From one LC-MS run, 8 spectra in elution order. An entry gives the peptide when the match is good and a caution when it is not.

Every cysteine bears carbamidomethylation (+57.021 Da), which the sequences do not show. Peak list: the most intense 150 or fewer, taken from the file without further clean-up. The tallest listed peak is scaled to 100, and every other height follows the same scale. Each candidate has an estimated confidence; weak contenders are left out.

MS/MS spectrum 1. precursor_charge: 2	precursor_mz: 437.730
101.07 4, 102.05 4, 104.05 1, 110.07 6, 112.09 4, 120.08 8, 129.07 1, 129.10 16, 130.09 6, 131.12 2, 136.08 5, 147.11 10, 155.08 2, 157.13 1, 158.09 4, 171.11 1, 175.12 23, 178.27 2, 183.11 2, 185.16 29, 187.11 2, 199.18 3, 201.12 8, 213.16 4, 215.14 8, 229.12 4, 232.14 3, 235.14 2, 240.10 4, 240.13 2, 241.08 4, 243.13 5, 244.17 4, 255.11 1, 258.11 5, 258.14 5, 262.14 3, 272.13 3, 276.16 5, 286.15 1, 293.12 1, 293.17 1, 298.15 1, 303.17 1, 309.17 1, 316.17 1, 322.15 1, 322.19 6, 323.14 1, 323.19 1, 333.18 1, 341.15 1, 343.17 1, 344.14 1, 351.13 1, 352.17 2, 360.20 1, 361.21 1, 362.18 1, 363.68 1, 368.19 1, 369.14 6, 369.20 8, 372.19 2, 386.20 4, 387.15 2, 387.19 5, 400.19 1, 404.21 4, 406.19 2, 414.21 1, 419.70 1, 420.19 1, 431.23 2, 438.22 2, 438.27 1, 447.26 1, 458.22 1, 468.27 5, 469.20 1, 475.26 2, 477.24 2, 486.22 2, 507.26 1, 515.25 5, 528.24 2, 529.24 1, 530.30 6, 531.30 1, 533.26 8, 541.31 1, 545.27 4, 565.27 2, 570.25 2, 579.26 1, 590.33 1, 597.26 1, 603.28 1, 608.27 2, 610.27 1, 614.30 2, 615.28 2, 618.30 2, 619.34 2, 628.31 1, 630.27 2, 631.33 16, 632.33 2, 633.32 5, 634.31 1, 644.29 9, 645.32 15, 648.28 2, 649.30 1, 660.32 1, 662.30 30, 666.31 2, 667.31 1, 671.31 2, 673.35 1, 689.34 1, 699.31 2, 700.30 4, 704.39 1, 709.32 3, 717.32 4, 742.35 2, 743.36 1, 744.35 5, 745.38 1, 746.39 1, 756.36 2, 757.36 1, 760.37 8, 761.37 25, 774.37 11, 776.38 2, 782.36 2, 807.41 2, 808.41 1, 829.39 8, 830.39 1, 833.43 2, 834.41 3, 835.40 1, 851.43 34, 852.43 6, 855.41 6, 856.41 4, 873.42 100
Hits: {"LVEEQEK": "98%"}
Peak identities:
y1 147.11
y2 276.16
y3 404.21
y4 533.26
y5 662.30
y6 761.37
b2 213.16
y1-H2O 129.10
y1-NH3 130.09
y2-H2O 258.14
y3-H2O 386.20
y3-NH3 387.19
y4-H2O 515.25
y5-H2O 644.29
y5-NH3(2+) 323.14
y6-NH3 744.35
a2 185.16
EEQ-H2O internal 369.14
EEQ internal 387.15
VEEQ internal 486.22
E immonium 102.05

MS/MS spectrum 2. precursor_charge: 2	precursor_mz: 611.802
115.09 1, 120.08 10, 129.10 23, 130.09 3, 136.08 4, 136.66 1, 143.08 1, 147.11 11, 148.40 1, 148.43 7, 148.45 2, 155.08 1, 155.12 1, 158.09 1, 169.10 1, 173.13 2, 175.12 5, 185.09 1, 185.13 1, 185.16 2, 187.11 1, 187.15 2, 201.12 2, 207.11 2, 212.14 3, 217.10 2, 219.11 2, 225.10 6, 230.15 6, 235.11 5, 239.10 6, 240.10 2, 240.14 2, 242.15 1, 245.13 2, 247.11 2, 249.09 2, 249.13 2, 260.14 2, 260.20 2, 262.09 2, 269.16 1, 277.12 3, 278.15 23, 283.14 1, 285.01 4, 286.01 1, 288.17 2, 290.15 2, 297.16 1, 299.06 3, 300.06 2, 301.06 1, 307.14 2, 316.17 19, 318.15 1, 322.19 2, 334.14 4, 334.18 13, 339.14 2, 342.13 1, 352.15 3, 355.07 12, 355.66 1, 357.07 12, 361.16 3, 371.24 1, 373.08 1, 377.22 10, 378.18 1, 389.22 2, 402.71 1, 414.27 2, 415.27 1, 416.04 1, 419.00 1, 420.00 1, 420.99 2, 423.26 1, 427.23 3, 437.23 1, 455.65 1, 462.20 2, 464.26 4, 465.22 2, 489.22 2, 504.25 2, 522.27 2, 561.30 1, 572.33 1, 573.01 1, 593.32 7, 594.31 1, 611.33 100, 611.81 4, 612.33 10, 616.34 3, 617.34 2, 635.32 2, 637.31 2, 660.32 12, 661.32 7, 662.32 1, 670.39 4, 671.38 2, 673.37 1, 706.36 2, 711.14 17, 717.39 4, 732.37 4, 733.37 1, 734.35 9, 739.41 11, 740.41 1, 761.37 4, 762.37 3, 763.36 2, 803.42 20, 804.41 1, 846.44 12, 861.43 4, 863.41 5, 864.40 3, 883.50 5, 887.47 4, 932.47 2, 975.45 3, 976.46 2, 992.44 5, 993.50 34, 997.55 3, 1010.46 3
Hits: {"KTETDLCDLK": "40%", "something unlisted": "60%"}
Peak identities:
y1 147.11
y2 260.20
y6 763.36
y7 864.40
b2 230.15
y1-H2O 129.10
y1-NH3 130.09
y8-H2O 975.45
b2-H2O 212.14
prec(2+) 611.81
y8-H2O 13C 976.46

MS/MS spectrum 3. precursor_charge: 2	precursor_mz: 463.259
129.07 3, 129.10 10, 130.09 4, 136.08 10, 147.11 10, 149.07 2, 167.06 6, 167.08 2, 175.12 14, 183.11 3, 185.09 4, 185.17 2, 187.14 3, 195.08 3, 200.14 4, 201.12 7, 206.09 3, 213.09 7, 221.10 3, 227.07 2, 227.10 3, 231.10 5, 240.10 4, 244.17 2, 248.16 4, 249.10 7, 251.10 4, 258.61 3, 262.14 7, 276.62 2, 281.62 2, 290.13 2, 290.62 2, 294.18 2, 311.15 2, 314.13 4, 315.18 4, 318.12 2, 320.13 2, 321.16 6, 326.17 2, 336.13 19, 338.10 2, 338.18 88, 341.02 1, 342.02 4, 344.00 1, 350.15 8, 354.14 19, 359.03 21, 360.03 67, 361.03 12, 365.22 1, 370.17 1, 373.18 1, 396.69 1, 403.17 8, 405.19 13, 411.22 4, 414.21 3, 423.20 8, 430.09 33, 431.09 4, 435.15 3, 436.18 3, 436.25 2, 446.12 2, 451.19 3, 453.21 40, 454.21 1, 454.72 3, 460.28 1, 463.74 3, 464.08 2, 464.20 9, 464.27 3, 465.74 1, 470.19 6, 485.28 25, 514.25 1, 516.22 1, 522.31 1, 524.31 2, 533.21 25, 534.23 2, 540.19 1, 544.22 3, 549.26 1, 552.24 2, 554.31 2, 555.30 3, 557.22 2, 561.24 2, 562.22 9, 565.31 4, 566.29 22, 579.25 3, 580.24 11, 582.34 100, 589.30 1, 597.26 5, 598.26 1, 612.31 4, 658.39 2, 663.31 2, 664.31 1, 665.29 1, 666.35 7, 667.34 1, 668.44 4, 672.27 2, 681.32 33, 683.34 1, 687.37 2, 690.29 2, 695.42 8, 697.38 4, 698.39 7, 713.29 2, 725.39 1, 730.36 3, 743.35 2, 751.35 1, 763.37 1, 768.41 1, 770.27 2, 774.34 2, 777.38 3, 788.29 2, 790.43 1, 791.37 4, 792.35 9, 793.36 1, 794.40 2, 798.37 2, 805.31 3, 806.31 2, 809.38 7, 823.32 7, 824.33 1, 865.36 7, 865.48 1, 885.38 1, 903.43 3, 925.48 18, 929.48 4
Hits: {"ETLPPNVR": "45%", "something unlisted": "55%"}
Peak identities:
y1 175.12
y4 485.28
y5 582.34
y6 695.42
b2 231.10
y5-NH3 565.31
b2-H2O 213.09
b3-H2O 326.17

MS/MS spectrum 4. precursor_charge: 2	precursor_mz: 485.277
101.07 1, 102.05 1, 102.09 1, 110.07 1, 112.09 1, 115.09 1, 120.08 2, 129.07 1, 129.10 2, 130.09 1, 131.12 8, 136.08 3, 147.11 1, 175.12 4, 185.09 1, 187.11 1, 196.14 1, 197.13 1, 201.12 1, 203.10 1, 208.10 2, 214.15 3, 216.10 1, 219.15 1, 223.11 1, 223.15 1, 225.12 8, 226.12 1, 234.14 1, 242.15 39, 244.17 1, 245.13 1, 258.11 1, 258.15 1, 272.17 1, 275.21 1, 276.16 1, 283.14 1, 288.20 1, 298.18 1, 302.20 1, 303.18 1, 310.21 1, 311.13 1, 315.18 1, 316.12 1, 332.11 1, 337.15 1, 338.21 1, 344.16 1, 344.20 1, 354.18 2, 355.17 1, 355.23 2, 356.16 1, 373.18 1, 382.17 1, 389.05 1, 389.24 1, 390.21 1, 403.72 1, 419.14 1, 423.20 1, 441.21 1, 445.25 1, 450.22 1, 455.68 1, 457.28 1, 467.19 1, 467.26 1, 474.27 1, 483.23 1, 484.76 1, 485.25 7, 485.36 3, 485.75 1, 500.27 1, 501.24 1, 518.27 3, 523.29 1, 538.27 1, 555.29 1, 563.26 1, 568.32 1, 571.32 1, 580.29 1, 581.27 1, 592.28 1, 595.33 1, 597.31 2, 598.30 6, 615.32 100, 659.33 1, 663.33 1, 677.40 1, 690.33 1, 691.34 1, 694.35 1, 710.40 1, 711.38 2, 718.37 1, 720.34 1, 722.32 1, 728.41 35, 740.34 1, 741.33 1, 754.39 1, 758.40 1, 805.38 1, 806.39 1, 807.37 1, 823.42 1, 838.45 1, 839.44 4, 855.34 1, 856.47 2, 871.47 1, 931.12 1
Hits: {"LQSSPKGPR": "70%", "something unlisted": "30%"}
Peak identities:
y1 175.12
y2 272.17
y4 457.28
y7 728.41
y8 856.47
b2 242.15
y7-H2O 710.40
y7-NH3 711.38
y8-H2O 838.45
y8-NH3 839.44
b2-NH3 225.12
a2 214.15
SP internal 185.09
QS internal 216.10
Q immonium 101.07
R-NH3 immonium 112.09

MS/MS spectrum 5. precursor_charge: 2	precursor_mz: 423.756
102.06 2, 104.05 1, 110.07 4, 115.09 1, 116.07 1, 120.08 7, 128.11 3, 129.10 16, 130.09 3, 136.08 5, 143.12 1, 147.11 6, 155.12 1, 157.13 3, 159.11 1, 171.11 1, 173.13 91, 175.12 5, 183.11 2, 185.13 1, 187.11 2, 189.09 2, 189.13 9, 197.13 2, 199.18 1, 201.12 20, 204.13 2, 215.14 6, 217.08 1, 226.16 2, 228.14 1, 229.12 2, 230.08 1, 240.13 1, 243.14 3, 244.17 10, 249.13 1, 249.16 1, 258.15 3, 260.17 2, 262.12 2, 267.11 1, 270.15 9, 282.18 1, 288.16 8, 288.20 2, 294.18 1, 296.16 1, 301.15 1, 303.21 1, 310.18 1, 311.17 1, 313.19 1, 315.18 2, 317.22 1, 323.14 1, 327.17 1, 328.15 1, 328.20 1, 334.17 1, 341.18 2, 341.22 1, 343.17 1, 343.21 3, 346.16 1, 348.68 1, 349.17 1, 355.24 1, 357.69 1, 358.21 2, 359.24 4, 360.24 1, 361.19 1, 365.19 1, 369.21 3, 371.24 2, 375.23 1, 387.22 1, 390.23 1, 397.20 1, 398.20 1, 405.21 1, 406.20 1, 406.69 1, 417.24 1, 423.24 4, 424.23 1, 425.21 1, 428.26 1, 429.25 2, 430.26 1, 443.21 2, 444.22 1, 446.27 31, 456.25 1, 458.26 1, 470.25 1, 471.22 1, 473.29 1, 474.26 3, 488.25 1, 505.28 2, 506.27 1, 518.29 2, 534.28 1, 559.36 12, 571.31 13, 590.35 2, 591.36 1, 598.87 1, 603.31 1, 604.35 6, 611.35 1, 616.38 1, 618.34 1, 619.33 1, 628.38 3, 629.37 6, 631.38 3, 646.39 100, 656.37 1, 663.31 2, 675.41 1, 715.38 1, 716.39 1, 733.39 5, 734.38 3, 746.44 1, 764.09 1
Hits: {"VTSLSLAR": "80%", "something unlisted": "20%"}
Peak identities:
y1 175.12
y3 359.24
y4 446.27
y5 559.36
y6 646.39
b2 201.12
b3 288.16
y4-NH3 429.25
y6-H2O 628.38
y6-NH3 629.37
b2-H2O 183.11
b3-H2O 270.15
a2 173.13
LA-CO internal 157.13
LA internal 185.13
TS internal 189.09
y3 13C 360.24

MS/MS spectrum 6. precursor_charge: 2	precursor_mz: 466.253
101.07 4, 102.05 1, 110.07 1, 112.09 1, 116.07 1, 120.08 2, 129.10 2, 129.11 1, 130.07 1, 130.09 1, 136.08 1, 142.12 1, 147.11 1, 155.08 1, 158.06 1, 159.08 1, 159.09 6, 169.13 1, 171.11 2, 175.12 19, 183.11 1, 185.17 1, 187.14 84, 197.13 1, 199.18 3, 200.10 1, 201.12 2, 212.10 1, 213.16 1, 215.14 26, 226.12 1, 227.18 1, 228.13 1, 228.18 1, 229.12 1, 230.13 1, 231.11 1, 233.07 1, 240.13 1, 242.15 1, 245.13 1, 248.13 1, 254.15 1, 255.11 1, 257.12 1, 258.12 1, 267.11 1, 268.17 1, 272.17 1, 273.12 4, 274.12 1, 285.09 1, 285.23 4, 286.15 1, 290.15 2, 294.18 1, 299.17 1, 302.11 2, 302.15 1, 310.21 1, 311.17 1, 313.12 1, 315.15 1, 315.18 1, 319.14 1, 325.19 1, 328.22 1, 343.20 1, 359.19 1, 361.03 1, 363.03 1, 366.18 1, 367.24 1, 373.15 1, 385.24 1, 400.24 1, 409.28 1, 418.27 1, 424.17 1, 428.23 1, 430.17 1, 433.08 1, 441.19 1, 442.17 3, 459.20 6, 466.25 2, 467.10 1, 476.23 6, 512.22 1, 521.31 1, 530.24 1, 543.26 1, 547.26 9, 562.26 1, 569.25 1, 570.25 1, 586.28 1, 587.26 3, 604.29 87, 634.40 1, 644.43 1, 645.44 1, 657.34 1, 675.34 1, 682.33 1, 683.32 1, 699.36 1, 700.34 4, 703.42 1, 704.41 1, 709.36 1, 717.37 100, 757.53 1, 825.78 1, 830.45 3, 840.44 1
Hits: unidentified

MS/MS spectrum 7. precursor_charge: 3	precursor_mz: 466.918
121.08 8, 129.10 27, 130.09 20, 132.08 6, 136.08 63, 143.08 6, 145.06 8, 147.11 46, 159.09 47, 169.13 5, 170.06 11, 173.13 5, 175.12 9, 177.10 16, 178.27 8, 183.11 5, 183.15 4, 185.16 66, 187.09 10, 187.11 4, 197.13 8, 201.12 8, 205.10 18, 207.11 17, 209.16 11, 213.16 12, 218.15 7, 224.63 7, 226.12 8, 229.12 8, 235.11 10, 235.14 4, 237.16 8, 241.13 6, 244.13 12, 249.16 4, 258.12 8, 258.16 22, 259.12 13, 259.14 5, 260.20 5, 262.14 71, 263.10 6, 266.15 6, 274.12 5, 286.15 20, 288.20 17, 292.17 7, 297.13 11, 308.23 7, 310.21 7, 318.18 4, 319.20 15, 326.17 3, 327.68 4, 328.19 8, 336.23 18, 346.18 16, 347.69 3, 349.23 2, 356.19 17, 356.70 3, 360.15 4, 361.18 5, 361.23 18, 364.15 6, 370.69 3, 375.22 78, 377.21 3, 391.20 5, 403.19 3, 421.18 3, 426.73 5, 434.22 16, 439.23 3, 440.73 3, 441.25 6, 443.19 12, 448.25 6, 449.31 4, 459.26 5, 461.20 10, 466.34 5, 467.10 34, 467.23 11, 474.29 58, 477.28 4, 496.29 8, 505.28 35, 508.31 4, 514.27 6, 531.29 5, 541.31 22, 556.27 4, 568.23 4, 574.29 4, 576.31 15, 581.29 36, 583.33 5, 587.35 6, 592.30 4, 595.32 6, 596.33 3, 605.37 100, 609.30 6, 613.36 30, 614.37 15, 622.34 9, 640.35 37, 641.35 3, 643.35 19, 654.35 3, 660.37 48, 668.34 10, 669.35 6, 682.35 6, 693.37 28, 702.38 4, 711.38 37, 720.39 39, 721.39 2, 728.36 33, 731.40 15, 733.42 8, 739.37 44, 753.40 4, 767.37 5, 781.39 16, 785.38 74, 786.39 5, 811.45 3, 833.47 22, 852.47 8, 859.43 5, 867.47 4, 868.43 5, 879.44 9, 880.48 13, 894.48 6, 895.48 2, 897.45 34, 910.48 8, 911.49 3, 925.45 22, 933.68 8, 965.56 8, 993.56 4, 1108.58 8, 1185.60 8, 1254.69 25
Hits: unidentified

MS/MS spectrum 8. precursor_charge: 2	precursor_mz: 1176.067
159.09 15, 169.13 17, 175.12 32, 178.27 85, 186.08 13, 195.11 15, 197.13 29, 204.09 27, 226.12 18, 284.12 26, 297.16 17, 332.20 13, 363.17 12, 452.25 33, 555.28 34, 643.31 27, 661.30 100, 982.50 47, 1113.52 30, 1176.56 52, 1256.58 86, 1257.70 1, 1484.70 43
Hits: unidentified

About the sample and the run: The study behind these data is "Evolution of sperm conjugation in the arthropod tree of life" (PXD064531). Sample conditions: organism: Cuerna striata; material: spermatostyles (pooled from several males); extract: SDS-PAGE gel slice, in-gel tryptic digest; fraction: gel slice 2. The digest was prepared with trypsin. MS instrument: Orbitrap Fusion Lumos.